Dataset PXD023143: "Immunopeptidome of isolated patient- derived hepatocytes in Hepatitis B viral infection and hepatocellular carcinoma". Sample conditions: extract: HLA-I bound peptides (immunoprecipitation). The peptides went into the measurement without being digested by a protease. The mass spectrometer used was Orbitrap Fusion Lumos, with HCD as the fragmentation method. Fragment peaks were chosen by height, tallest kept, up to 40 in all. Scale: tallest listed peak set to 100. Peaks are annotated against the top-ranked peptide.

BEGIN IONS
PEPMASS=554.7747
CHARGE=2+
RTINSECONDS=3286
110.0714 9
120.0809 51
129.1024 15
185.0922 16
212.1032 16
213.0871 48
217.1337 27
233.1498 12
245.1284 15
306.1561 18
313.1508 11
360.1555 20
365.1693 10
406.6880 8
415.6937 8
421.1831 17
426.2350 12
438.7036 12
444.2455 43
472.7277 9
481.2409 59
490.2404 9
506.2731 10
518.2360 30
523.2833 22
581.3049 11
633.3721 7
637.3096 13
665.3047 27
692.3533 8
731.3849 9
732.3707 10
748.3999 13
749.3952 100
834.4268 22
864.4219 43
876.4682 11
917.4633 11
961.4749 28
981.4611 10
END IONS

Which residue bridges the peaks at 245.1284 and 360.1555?
The gap equals 115.0271 and corresponds to aspartate (D), which has a residue mass of 115.0269.

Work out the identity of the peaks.
mz,ion
110.07,immonium H
120.08,immonium F
185.09,PD-CO internal
212.10,PN internal
213.09,PD internal
217.13,a2
233.15,y2
245.13,b2
306.16,PAH internal
313.15,PNT internal
360.16,b3
421.18,DPAH internal
426.24,y4-H2O
438.70,b8^2
444.25,y4
472.73,y9-NH3^2
481.24,y9^2
518.24,PDPAH internal
581.30,y5
637.31,a6
665.30,b6
731.38,y7-H2O
732.37,y7-NH3
749.40,y7
864.42,y8
961.47,y9

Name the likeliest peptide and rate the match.
FPDPAHPNTL, 0.99

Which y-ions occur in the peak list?
y2, y4, y5, y7, y8 and y9.

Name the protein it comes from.
Transferrin receptor protein 2 (TFR2, Q9UP52), residues 202 to 211.

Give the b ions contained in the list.
b2, b3, b6 and b8.